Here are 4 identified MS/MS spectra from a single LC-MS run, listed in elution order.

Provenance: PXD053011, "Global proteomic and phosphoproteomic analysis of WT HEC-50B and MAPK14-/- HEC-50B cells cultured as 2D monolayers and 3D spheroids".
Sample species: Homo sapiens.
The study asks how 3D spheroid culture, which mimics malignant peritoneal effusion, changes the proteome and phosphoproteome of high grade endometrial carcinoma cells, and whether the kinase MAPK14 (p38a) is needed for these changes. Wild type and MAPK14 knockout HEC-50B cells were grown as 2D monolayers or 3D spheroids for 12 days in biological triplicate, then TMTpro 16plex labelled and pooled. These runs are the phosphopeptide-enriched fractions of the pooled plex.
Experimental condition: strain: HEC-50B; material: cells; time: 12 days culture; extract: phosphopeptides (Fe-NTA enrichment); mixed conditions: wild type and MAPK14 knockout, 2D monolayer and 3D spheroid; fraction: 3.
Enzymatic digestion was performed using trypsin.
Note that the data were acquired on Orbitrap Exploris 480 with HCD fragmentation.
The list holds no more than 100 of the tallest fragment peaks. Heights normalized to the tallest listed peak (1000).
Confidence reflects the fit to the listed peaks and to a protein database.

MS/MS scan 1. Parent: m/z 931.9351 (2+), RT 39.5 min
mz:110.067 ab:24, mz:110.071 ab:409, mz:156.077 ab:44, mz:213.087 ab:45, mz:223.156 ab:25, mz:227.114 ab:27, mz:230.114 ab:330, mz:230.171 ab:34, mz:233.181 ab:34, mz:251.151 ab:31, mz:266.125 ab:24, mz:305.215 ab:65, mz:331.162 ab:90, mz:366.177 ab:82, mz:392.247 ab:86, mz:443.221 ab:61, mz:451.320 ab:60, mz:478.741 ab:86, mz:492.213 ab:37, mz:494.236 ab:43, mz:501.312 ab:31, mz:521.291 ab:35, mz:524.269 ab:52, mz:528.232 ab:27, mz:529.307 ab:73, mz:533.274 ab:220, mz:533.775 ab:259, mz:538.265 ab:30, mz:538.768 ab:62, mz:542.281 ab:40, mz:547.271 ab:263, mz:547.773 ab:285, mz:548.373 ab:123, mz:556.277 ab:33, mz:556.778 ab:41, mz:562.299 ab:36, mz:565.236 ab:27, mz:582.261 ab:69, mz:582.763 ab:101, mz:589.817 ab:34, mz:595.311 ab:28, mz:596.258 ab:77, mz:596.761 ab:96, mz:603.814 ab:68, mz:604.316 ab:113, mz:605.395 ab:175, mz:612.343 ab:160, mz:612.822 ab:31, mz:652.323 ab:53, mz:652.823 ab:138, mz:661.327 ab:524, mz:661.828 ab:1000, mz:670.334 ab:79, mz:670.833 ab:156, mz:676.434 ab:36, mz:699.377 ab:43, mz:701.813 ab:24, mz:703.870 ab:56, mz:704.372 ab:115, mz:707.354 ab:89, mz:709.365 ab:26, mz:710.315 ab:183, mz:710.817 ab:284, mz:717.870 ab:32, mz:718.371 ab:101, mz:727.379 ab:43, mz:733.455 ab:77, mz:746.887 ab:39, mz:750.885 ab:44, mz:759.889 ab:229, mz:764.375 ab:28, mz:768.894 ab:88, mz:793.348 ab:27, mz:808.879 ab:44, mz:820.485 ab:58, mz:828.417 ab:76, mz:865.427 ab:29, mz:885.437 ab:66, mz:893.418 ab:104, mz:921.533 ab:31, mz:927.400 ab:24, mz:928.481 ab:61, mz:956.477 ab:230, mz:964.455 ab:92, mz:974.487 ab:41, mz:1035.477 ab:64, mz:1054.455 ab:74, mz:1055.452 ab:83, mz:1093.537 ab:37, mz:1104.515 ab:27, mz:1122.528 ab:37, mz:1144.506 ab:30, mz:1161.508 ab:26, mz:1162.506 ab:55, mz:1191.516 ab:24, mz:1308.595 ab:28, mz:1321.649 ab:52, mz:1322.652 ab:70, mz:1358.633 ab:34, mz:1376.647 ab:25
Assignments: imm. H 110.071 | y2-NH3 213.087 | y2 230.114 | int(GAH) 266.125 | tag ion 305.215 | y3 331.162 | int(HLD) 366.177 | b1 392.247 | b7-H3PO4^2 478.741 | a2 501.312 | b2 529.307 | b8-H3PO4^2 547.271 | b8-H3PO4^2 iso1 547.773 | b8^2 596.258 | b8^2 iso1 596.761 | b9-H3PO4^2 603.814 | b3-H2O 612.343 | b10-H3PO4^2 661.327 | b4-H3PO4 699.377 | b10^2 710.315 | b10^2 iso1 710.817 | b11-H3PO4^2 717.870 | b5-H3PO4 828.417 | b6-H3PO4 885.437 | b7-H3PO4 956.477 | b7 1054.455 | b7 iso1 1055.452 | b8-H3PO4 1093.537 | b8 1191.516 | b10-H3PO4 1321.649 | b10-H3PO4 iso1 1322.652
Assignment: [+304.2071]-SHTS[+79.9663]EGAHLDITPN
Confidence: 90%
Lower-ranked matches: [+304.2071]-SHT[+79.9663]SEGAHLDITPN (confidence 5%)
Localization is not certain.

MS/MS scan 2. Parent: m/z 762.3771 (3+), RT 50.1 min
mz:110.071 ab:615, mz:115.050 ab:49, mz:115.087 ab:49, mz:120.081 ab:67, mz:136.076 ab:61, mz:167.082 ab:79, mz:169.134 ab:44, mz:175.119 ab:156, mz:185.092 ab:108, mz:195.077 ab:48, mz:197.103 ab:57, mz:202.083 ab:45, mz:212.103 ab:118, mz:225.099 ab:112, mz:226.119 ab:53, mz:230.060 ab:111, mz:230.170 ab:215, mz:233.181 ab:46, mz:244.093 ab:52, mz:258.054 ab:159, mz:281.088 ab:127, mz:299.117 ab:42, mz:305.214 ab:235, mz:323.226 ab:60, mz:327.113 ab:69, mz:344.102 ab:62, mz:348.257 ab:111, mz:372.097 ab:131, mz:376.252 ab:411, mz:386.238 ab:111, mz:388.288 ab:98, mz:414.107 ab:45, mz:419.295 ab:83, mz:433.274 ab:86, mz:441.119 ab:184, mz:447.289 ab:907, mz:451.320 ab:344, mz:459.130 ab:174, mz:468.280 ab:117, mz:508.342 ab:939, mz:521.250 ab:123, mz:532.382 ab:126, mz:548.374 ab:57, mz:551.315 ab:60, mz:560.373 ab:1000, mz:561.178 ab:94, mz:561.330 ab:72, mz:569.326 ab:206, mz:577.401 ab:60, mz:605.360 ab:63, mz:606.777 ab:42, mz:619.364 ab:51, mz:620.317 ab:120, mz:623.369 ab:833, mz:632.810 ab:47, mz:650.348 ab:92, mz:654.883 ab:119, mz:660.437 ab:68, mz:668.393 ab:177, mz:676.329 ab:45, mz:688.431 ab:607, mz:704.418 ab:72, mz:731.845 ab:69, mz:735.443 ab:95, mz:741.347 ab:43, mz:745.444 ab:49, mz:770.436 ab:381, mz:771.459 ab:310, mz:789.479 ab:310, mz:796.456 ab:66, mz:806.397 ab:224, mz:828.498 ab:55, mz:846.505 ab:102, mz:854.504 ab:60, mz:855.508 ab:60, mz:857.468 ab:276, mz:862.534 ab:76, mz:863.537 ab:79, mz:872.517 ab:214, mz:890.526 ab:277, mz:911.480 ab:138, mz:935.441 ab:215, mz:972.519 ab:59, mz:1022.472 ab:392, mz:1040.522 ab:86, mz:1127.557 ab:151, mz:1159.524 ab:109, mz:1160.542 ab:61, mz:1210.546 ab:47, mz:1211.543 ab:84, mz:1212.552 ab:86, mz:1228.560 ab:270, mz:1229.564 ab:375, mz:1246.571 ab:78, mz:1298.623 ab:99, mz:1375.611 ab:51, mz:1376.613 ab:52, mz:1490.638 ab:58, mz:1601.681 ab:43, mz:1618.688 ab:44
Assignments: imm. F 120.081 | int(NS) 202.083 | tag ion 305.214 | a1 348.257 | b1 376.252 | a2 419.295 | b2 447.289 | y1 451.320 | y2 508.342 | a3 532.382 | b3 560.373 | y3-H2O 605.360 | y3 623.369 | a4 660.437 | b4 688.431 | y4 770.436 | b5 789.479 | y5 857.468 | a6 862.534 | a6 iso1 863.537 | b6-H2O 872.517 | b6 890.526
Assignment: [+304.2071]-AAIQTTPS[+79.9663]C[+57.0215]NSFDGK[+304.2071]
Confidence: 90%
Lower-ranked matches: [+304.2071]-AAIQTT[+79.9663]PSC[+57.0215]NSFDGK[+304.2071] (confidence 5%)
Localization is not certain.

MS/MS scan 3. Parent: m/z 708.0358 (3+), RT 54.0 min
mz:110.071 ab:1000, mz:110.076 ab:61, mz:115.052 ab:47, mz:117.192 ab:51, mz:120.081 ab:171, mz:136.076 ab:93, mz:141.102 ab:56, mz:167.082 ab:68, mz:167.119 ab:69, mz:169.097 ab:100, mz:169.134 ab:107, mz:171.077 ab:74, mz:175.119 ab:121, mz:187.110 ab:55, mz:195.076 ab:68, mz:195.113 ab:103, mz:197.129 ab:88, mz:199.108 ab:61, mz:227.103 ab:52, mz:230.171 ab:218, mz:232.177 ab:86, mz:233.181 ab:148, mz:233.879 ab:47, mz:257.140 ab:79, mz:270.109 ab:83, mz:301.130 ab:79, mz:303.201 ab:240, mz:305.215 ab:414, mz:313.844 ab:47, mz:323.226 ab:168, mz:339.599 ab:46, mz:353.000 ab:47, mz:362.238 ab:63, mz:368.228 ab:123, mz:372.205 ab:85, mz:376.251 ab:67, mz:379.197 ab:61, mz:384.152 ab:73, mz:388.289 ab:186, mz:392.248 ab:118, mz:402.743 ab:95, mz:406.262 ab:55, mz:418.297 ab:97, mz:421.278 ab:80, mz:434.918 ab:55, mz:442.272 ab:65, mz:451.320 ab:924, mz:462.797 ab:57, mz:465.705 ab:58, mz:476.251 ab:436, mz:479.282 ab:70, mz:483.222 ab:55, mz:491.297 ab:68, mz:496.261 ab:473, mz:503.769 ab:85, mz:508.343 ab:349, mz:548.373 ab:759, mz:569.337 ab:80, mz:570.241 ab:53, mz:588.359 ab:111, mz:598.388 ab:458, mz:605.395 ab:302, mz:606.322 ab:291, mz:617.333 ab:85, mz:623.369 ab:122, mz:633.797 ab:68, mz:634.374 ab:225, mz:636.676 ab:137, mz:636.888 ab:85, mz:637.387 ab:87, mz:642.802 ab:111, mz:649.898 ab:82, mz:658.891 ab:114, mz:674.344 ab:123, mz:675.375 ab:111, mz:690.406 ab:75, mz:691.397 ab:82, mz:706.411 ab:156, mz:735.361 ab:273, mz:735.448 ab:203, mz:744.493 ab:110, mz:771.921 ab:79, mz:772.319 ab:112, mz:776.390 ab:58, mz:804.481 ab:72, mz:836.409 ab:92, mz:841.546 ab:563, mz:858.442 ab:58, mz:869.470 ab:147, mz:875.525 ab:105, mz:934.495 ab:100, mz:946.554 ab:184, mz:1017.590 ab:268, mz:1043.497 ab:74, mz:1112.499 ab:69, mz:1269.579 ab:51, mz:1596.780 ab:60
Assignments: imm. H 110.071 | imm. Y 136.076 | tag ion 305.215 | b1 406.262 | y1 451.320 | y6-H3PO4^2 503.769 | y3 623.369 | b3 634.374 | y4-H3PO4 706.411 | y11-H2O^2 735.361 | b5 804.481 | y5-H3PO4 869.470 | b6 875.525 | b7 946.554 | b8 1017.590
Assignment: [+304.2071]-TIDLGAAAHYT[+79.9663]GDK[+304.2071] at M+1
Confidence: 85%

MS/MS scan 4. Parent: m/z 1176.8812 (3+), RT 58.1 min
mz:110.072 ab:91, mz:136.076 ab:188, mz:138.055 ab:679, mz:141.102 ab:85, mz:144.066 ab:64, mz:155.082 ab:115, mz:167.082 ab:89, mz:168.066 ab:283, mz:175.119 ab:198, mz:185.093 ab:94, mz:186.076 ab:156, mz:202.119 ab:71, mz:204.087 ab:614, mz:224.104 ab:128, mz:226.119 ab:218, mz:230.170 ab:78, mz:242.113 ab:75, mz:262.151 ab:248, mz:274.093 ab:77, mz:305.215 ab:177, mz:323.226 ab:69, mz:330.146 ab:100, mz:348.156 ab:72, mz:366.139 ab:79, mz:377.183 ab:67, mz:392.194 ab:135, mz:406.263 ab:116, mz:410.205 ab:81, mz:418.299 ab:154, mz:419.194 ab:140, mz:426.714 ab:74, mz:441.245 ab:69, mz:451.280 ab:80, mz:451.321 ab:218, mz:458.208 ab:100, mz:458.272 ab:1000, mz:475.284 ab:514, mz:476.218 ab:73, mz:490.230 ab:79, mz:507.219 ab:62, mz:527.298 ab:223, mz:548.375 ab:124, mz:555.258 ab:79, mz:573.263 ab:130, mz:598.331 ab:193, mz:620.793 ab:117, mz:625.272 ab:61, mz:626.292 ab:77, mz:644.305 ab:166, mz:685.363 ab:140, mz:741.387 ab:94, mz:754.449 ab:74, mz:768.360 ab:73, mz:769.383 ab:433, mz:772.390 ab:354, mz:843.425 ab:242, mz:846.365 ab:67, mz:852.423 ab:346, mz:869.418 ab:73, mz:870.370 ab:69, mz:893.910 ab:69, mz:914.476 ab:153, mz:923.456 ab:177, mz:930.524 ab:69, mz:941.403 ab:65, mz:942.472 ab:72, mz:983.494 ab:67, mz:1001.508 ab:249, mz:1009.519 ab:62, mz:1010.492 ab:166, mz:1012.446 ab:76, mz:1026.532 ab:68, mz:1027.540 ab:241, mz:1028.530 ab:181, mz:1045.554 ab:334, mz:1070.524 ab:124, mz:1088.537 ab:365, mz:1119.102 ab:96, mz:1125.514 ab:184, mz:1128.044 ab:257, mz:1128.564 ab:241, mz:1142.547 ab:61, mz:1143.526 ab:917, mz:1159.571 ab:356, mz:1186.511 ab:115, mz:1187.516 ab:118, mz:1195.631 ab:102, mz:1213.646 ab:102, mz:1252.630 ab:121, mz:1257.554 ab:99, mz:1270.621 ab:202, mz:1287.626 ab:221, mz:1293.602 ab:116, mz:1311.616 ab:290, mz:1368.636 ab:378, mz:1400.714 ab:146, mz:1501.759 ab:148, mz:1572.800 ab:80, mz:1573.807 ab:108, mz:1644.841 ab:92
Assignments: imm. Y 136.076 | int(GP) 155.082 | int(PS-H2O) 167.082 | y1 175.119 | int(PS) 185.093 | int(GPS-H2O) 224.104 | int(PAG) 226.119 | int(GPS) 242.113 | y2 262.151 | tag ion 305.215 | int(PSY-H2O) 330.146 | int(PSY) 348.156 | int(YAAA) 377.183 | b1 406.263 | int(PAGPS) 410.205 | int(PSYA) 419.194 | y4-NH3 441.245 | y4 458.272 | b2-H3PO4 475.284 | int(PSYAA) 490.230 | y5-H3PO4 527.298 | b2 573.263 | y6-H3PO4 598.331 | y5 625.272 | y7-H3PO4 685.363 | a4 741.387 | b4 769.383 | y8-H3PO4 772.390 | y9-H3PO4 843.425 | b5-H2O 852.423 | y8 870.370 | y10-H3PO4 914.476 | b6-H2O 923.456 | b7-H3PO4 930.524 | y9 941.403 | y11-H3PO4 1001.508 | b7-H2O 1010.492 | y10 1012.446 | b8-H3PO4 1045.554 | y12-H3PO4 1088.537 | b8-H2O 1125.514 | b8 1143.526 | y13-H3PO4 1159.571 | y12 1186.511 | y12 iso1 1187.516 | b10-H3PO4 1213.646 | y13 1257.554 | y14-H3PO4 1287.626 | b10-H2O 1293.602 | b10 1311.616 | b11 1368.636 | y15-H3PO4 1400.714 | y16-H3PO4 1501.759 | y17-H3PO4 1572.800 | y17-H3PO4 iso1 1573.807
Assignment: [+304.2071]-TS[+79.9663]PVTASDPAGPSYAAATLQASSAASSAS[+79.9663]PVSR at M+1
Confidence: 99%